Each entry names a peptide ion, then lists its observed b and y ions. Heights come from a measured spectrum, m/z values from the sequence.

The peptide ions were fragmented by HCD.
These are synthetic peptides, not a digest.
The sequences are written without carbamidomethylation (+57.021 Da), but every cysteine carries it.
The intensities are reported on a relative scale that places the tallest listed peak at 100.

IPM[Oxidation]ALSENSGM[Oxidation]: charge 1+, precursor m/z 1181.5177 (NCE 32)
166.05   7 y_1
211.14   8 b_2
223.07   7 y_2
310.11   10 y_3
358.18   9 b_3
424.15   10 y_4
429.22   100 b_4
542.30   28 b_5
553.19   3 y_5
629.33   9 b_6
640.22   11 y_6
753.31   8 y_7
758.38   8 b_7
824.35   3 y_8
872.42   9 b_8
959.45   4 b_9
971.38   1 y_9
1016.47   1 b_10
1068.43   10 y_10

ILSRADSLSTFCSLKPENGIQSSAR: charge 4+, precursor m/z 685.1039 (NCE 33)
175.12   16 y_1
227.18   7 b_2
246.16   5 y_2
274.64   4 y_5++
333.19   9 y_3
420.22   43 y_4
481.24   6 y_9++
516.26   3 y_14+++
529.76   11 y_10++
548.28   100 y_5
593.81   13 y_11++
650.35   5 y_12++
656.37   16 b_6
661.36   7 y_6
693.87   18 y_13++
718.38   9 y_7
743.40   36 b_7
773.89   30 y_14++
776.40   3 b_14++
832.43   16 y_8
840.44   3 b_15++
847.42   16 y_15++
856.49   32 b_8
897.94   6 y_16++
941.46   7 y_17++
943.52   17 b_9
953.49   3 b_17++
961.47   6 y_9
1039.02   4 b_19++
1044.57   22 b_10
1058.52   93 y_10
1186.62   7 y_11
1191.64   8 b_11
1438.70   3 b_13
1551.78   4 b_14

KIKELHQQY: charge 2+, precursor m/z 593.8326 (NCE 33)
182.08   22 y_1
242.19   23 b_2
310.14   16 y_2
370.28   7 b_3
375.24   13 b_6++
438.20   12 y_3
439.27   46 b_7++
473.24   12 y_7++
499.32   7 b_4
503.30   61 b_8++
529.79   6 y_8++
575.26   43 y_4
612.41   13 b_5
688.34   20 y_5
749.47   57 b_6
817.38   22 y_6
877.53   43 b_7
945.48   100 y_7
1005.58   2 b_8
1058.56   28 y_8

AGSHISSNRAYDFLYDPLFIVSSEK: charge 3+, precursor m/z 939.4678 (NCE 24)
147.11   8 y_1
353.16   11 b_4
363.19   12 y_3
450.22   11 y_4
466.24   23 b_5
510.29   23 y_9++
549.29   10 y_5
572.78   15 b_11++
630.29   45 b_12++
703.83   47 b_13++
760.37   100 b_14++
809.44   18 y_7
841.90   37 b_15++
899.41   82 b_16++
918.46   22 y_15++
1004.48   18 b_18++
1019.58   60 y_9
1132.57   13 y_19++
1134.60   47 y_10
1144.55   12 b_11
1176.08   49 y_20++
1184.09   10 b_21++
1232.62   21 y_21++
1297.67   41 y_11

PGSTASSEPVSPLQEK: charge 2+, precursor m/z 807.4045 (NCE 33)
147.11   23 y_1
155.08   36 b_2
242.11   42 b_3
276.16   12 y_2
343.16   12 b_4
404.21   15 y_3
414.20   16 b_5
501.23   13 b_6
614.35   85 y_5
701.38   60 y_6
717.30   26 b_8
814.36   10 b_9
897.50   100 y_8
913.43   11 b_10
1000.46   14 b_11
1026.55   10 y_9
1113.58   28 y_10
1200.61   39 y_11
1271.65   20 y_12
1516.75   9 y_15